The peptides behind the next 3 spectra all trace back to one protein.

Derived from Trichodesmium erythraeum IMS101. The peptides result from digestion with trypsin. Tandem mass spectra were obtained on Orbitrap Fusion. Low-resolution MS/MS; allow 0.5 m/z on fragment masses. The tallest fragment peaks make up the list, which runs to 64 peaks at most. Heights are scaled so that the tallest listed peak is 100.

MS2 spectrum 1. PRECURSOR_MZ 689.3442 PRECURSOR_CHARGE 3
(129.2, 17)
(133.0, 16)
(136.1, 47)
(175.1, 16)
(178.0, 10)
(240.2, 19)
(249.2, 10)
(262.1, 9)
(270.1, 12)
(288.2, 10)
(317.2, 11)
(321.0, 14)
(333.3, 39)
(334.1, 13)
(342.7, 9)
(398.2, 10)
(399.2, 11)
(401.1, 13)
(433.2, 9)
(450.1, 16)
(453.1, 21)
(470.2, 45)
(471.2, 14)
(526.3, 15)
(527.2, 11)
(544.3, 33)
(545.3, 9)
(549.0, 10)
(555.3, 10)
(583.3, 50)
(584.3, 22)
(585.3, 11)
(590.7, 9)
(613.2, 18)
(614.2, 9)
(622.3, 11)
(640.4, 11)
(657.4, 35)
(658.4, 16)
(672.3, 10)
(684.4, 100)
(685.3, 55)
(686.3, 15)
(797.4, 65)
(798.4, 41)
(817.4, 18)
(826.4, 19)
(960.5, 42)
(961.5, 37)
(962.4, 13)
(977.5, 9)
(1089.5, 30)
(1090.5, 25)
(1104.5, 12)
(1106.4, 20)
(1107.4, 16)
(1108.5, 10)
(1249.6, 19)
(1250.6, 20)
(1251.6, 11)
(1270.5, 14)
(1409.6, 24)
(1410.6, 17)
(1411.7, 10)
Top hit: KQSSLIC(cam)C(cam)EYITLHGTR (confidence 0.99)
Fragment ions:
(129.2, 17) [b2++]
(133.0, 16) [unassigned]
(136.1, 47) [imm Y]
(175.1, 16) [y1]
(178.0, 10) [unassigned]
(240.2, 19) [b2-NH3]
(249.2, 10) [unassigned]
(262.1, 9) [unassigned]
(270.1, 12) [unassigned]
(288.2, 10) [unassigned]
(317.2, 11) [unassigned]
(321.0, 14) [y8+++]
(333.3, 39) [y3]
(334.1, 13) [unassigned]
(342.7, 9) [y6++]
(398.2, 10) [unassigned]
(399.2, 11) [y7++]
(401.1, 13) [unassigned]
(433.2, 9) [unassigned]
(450.1, 16) [unassigned]
(453.1, 21) [unassigned]
(470.2, 45) [y4]
(471.2, 14) [y4 isotope]
(526.3, 15) [b5-H2O]
(527.2, 11) [unassigned]
(544.3, 33) [b5]
(545.3, 9) [unassigned]
(549.0, 10) [unassigned]
(555.3, 10) [unassigned]
(583.3, 50) [y5]
(584.3, 22) [y5 isotope]
(585.3, 11) [unassigned]
(590.7, 9) [unassigned]
(613.2, 18) [unassigned]
(614.2, 9) [unassigned]
(622.3, 11) [unassigned]
(640.4, 11) [b6-NH3]
(657.4, 35) [b6]
(658.4, 16) [b6 isotope]
(672.3, 10) [unassigned]
(684.4, 100) [y6]
(685.3, 55) [y6 isotope]
(686.3, 15) [unassigned]
(797.4, 65) [y7]
(798.4, 41) [y7 isotope]
(817.4, 18) [b7]
(826.4, 19) [unassigned]
(960.5, 42) [y8]
(961.5, 37) [unassigned]
(962.4, 13) [unassigned]
(977.5, 9) [b8]
(1089.5, 30) [y9]
(1090.5, 25) [y9 isotope]
(1104.5, 12) [unassigned]
(1106.4, 20) [b9]
(1107.4, 16) [b9 isotope]
(1108.5, 10) [unassigned]
(1249.6, 19) [y10]
(1250.6, 20) [unassigned]
(1251.6, 11) [unassigned]
(1270.5, 14) [unassigned]
(1409.6, 24) [y11]
(1410.6, 17) [y11 isotope]
(1411.7, 10) [unassigned]

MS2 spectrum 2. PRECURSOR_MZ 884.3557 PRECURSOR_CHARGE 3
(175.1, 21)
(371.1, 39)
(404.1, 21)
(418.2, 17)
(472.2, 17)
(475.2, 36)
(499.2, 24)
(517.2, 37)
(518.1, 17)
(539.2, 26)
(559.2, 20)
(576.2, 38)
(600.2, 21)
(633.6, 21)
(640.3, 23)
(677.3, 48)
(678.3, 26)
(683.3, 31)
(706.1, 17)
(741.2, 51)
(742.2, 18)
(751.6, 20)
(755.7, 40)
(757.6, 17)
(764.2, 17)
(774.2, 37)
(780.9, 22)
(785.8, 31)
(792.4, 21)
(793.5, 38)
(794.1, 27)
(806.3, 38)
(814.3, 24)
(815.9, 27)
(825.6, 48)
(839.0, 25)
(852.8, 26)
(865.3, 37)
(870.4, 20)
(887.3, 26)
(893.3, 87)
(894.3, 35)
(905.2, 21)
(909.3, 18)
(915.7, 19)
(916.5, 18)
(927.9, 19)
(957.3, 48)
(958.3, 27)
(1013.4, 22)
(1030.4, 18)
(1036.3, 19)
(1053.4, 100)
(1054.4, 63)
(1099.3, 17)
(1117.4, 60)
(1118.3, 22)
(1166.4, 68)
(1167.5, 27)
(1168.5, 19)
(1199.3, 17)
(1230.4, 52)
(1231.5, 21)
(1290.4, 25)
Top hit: LDSSNPSADC(cam)C(cam)TILC(cam)SETTGC(cam)M(ox)R (confidence 0.99)
Fragment ions:
(175.1, 21) [y1]
(371.1, 39) [y6++]
(404.1, 21) [unassigned]
(418.2, 17) [unassigned]
(472.2, 17) [unassigned]
(475.2, 36) [unassigned]
(499.2, 24) [b5-H2O]
(517.2, 37) [b5]
(518.1, 17) [b5 isotope]
(539.2, 26) [y4]
(559.2, 20) [y9++]
(576.2, 38) [unassigned]
(600.2, 21) [unassigned]
(633.6, 21) [unassigned]
(640.3, 23) [y5]
(677.3, 48) [unassigned]
(678.3, 26) [unassigned]
(683.3, 31) [b7-H2O]
(706.1, 17) [unassigned]
(741.2, 51) [y6]
(742.2, 18) [y6 isotope]
(751.6, 20) [unassigned]
(755.7, 40) [unassigned]
(757.6, 17) [unassigned]
(764.2, 17) [unassigned]
(774.2, 37) [unassigned]
(780.9, 22) [unassigned]
(785.8, 31) [unassigned]
(792.4, 21) [unassigned]
(793.5, 38) [unassigned]
(794.1, 27) [unassigned]
(806.3, 38) [unassigned]
(814.3, 24) [unassigned]
(815.9, 27) [unassigned]
(825.6, 48) [unassigned]
(839.0, 25) [b15-H2O++]
(852.8, 26) [unassigned]
(865.3, 37) [unassigned]
(870.4, 20) [unassigned]
(887.3, 26) [b9]
(893.3, 87) [unassigned]
(894.3, 35) [unassigned]
(905.2, 21) [unassigned]
(909.3, 18) [unassigned]
(915.7, 19) [unassigned]
(916.5, 18) [unassigned]
(927.9, 19) [unassigned]
(957.3, 48) [y8]
(958.3, 27) [y8 isotope]
(1013.4, 22) [unassigned]
(1030.4, 18) [unassigned]
(1036.3, 19) [unassigned]
(1053.4, 100) [unassigned]
(1054.4, 63) [unassigned]
(1099.3, 17) [y9-H2O]
(1117.4, 60) [y9]
(1118.3, 22) [y9 isotope]
(1166.4, 68) [unassigned]
(1167.5, 27) [unassigned]
(1168.5, 19) [unassigned]
(1199.3, 17) [unassigned]
(1230.4, 52) [y10]
(1231.5, 21) [y10 isotope]
(1290.4, 25) [b12-H2O]

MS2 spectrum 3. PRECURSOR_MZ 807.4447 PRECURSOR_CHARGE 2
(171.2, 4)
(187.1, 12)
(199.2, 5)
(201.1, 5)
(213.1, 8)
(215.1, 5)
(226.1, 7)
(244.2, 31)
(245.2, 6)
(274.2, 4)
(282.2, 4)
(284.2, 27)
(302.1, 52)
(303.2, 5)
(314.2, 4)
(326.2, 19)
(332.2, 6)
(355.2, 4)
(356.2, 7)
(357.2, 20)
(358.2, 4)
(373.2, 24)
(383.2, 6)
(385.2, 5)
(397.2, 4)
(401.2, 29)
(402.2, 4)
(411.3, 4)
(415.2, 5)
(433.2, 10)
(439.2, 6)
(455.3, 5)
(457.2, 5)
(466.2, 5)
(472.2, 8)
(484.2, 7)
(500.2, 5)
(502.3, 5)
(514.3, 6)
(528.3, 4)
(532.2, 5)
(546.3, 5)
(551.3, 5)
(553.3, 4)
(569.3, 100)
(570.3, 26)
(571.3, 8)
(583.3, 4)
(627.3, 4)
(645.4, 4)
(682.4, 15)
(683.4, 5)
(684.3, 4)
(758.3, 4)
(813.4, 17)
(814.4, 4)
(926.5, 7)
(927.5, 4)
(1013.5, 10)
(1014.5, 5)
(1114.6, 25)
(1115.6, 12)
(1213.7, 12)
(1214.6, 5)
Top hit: VSDVVTSLMIPDLPK (confidence 0.99)
Fragment ions:
(171.2, 4) [unassigned]
(187.1, 12) [b2]
(199.2, 5) [unassigned]
(201.1, 5) [unassigned]
(213.1, 8) [unassigned]
(215.1, 5) [unassigned]
(226.1, 7) [y2-H2O]
(244.2, 31) [y2]
(245.2, 6) [unassigned]
(274.2, 4) [a3]
(282.2, 4) [unassigned]
(284.2, 27) [b3-H2O]
(302.1, 52) [b3]
(303.2, 5) [unassigned]
(314.2, 4) [unassigned]
(326.2, 19) [unassigned]
(332.2, 6) [unassigned]
(355.2, 4) [unassigned]
(356.2, 7) [unassigned]
(357.2, 20) [y3]
(358.2, 4) [y3 isotope]
(373.2, 24) [a4]
(383.2, 6) [b4-H2O]
(385.2, 5) [unassigned]
(397.2, 4) [unassigned]
(401.2, 29) [b4]
(402.2, 4) [b4 isotope]
(411.3, 4) [unassigned]
(415.2, 5) [unassigned]
(433.2, 10) [unassigned]
(439.2, 6) [unassigned]
(455.3, 5) [unassigned]
(457.2, 5) [unassigned]
(466.2, 5) [unassigned]
(472.2, 8) [y4]
(484.2, 7) [unassigned]
(500.2, 5) [b5]
(502.3, 5) [unassigned]
(514.3, 6) [unassigned]
(528.3, 4) [unassigned]
(532.2, 5) [unassigned]
(546.3, 5) [unassigned]
(551.3, 5) [y5-H2O]
(553.3, 4) [unassigned]
(569.3, 100) [y5]
(570.3, 26) [y5 isotope]
(571.3, 8) [unassigned]
(583.3, 4) [b6-H2O]
(627.3, 4) [unassigned]
(645.4, 4) [unassigned]
(682.4, 15) [y6]
(683.4, 5) [y6 isotope]
(684.3, 4) [unassigned]
(758.3, 4) [unassigned]
(813.4, 17) [y7]
(814.4, 4) [y7 isotope]
(926.5, 7) [y8]
(927.5, 4) [y8 isotope]
(1013.5, 10) [y9]
(1014.5, 5) [y9 isotope]
(1114.6, 25) [y10]
(1115.6, 12) [y10 isotope]
(1213.7, 12) [y11]
(1214.6, 5) [y11 isotope]

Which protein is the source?
OpcA protein (Tery_0685, Q118F2).

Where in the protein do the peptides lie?
KQSSLICCEYITLHGTR (166-182), VSDVVTSLMIPDLPK (188-202), LDSSNPSADCCTILCSETTGCMR (364-386).

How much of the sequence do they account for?
They account for 55 of the protein's 440 residues (12%).